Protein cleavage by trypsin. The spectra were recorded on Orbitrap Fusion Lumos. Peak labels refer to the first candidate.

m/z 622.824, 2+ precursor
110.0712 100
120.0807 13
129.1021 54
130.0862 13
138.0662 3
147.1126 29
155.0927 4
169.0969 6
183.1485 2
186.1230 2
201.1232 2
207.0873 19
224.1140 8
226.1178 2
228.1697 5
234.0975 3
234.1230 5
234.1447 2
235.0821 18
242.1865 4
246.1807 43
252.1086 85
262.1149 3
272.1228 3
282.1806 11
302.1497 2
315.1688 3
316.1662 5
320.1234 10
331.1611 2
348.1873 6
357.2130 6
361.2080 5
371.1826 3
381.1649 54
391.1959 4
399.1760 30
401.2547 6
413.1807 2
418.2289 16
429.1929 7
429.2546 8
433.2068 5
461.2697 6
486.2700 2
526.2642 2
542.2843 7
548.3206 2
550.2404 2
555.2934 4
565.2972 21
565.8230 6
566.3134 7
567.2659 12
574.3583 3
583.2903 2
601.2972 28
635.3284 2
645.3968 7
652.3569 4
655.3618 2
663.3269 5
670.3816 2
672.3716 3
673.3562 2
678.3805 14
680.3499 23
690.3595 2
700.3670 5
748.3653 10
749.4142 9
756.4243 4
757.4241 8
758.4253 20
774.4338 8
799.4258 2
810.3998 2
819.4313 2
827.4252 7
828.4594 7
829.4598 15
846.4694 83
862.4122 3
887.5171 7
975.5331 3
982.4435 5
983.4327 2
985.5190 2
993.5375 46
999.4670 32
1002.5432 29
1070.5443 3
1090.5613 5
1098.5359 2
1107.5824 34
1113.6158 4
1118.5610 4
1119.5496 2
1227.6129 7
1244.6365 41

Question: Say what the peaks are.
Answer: {"imm. H": 110.0712, "imm. F": 120.0807, "y1-H2O": 129.1021, "y1-NH3": 130.0862, "y1": 147.1126, "int PA": 169.0969, "a2": 224.1140, "y2-H2O": 228.1697, "b2-H2O": 234.0975, "b2-NH3": 235.0821, "y2": 246.1807, "b2": 252.1086, "int GDV": 272.1228, "int PAL": 282.1806, "int FPA": 316.1662, "int FGD": 320.1234, "y3": 361.2080, "a3": 371.1826, "b3-H2O": 381.1649, "b3": 399.1760, "y4": 418.2289, "int LFGD": 433.2068, "int PALFG": 486.2700, "b5-NH3": 550.2404, "y5": 565.2972, "b5": 567.2659, "int PALFGD": 601.2972, "a6": 652.3569, "b6-NH3": 663.3269, "y6": 678.3805, "b6": 680.3499, "y7": 749.4142, "a7": 799.4258, "b7": 827.4252, "y8-H2O": 828.4594, "y8": 846.4694, "y9-H2O": 975.5331, "b9-NH3": 982.4435, "y9": 993.5375, "b9": 999.4670, "a10": 1070.5443, "y10-NH3": 1090.5613, "b10": 1098.5359, "y10": 1107.5824, "p": 1244.6365}

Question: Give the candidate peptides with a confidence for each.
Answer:
1) HNFPALFGDVK (0.99)

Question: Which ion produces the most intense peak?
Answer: m/z: 110.0712 | Ion: imm. H | Description: the immonium ion of histidine